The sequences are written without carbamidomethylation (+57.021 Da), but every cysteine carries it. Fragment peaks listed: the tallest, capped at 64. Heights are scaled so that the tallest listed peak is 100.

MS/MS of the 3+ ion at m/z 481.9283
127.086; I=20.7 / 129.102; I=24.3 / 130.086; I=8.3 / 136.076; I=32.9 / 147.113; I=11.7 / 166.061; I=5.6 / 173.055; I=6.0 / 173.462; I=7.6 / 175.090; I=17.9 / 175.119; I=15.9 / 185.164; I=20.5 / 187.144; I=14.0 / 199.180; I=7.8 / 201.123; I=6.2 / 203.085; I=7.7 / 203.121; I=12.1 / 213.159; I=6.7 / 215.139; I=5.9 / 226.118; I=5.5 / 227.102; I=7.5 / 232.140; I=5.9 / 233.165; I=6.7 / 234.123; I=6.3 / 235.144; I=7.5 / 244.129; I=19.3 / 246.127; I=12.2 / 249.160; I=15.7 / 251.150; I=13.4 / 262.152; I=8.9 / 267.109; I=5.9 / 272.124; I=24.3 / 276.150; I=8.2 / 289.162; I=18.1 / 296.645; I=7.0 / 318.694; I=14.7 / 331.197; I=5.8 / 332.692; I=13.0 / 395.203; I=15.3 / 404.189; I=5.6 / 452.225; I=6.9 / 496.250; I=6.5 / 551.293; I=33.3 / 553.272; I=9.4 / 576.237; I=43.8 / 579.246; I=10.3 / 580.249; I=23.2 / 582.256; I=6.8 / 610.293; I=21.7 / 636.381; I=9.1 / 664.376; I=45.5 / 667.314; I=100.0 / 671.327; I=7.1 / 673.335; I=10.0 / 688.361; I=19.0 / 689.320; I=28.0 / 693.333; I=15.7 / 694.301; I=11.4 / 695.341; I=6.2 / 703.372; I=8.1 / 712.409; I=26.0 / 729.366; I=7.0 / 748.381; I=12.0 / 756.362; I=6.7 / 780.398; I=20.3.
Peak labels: 136.076 imm Y; 175.119 y1; 232.140 y2; 276.150 b5++; 296.645 y6-H2O++; 332.692 b6++; 395.203 y3; 452.225 b4; 496.250 y4; 551.293 b5; 553.272 y5; 610.293 y6; 636.381 a6; 664.376 b6; 667.314 y7; 780.398 y8
Assignment: KGHEVIIGGGTYGR (prob. 99%)
Modified residues: none
Formula: C63H102N20O19
Mass error: +0.0 ppm
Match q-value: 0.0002
Precursor neutral mass: 1442.763 Da
Residues the ladder does not order: K1-E4

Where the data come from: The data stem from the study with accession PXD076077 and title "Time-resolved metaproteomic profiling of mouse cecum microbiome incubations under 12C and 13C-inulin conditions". The proteins underwent trypsin digestion. Mass spectrometer: Orbitrap Fusion. Fragmentation method: HCD.